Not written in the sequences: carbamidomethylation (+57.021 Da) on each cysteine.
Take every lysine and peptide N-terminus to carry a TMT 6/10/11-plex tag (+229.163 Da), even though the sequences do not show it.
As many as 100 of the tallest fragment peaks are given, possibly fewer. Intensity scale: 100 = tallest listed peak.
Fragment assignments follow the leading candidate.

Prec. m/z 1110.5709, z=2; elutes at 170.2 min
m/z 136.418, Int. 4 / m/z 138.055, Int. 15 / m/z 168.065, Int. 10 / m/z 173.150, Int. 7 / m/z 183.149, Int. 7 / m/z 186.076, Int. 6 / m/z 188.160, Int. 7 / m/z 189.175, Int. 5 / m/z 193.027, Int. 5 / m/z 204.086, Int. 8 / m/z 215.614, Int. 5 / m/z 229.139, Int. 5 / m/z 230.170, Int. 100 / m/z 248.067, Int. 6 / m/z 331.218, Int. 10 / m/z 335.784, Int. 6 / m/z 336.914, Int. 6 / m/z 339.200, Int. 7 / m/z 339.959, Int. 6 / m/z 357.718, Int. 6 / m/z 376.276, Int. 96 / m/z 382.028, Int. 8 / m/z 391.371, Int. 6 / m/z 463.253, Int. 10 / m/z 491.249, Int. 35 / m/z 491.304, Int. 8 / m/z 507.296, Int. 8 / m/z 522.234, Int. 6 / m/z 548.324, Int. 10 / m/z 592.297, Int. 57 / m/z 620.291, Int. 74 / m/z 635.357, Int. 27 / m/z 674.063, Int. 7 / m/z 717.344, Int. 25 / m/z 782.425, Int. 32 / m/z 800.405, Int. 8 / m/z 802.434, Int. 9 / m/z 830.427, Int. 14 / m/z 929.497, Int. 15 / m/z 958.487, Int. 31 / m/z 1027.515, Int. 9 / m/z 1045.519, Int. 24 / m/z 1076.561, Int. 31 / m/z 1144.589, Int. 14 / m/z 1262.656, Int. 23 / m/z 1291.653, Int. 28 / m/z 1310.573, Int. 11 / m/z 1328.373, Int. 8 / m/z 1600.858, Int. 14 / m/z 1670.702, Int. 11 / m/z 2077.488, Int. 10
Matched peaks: intact tag = 230.170 | b1 = 331.218 | PIQ internal = 339.200 | y1 = 376.276 | a2 = 463.253 | b2 = 491.249 | y2 = 491.304 | y3 = 548.324 | a3 = 592.297 | b3 = 620.291 | y4 = 635.357 | b4 = 717.344 | y5 = 782.425 | a5 = 802.434 | b5 = 830.427 | y6 = 929.497 | b6 = 958.487 | b7-H2O = 1027.515 | b7 = 1045.519 | y7 = 1076.561 | b8 = 1144.589 | y9 = 1262.656 | b9 = 1291.653 | y12 = 1600.858
Top candidate: TCEPIQSVFFFSGDK
Confidence: near certain, 99%
Theoretical neutral mass: 2219.1338 Da; From protein: Vitronectin (VTN, P04004); Protein positions: 429-443; Taxon: Homo sapiens; Neutral mass: 2219.127 Da; Peptide ends: one end was not made by the enzyme; Order not shown by the fragments: none

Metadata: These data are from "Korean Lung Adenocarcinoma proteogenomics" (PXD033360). The sample was taken from Homo sapiens. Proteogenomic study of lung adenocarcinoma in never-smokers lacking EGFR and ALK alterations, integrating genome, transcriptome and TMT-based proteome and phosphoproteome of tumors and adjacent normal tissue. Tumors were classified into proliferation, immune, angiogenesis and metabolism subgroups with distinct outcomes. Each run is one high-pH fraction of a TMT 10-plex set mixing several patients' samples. Recorded for this sample: material: lung tissue; clinical group: never-smoker lung adenocarcinoma without EGFR or ALK alteration; extract: tryptic peptides, high-pH reversed-phase fraction, global proteome; fraction: 7. enzyme=trypsin. Instrument and fragmentation method: Q Exactive, HCD.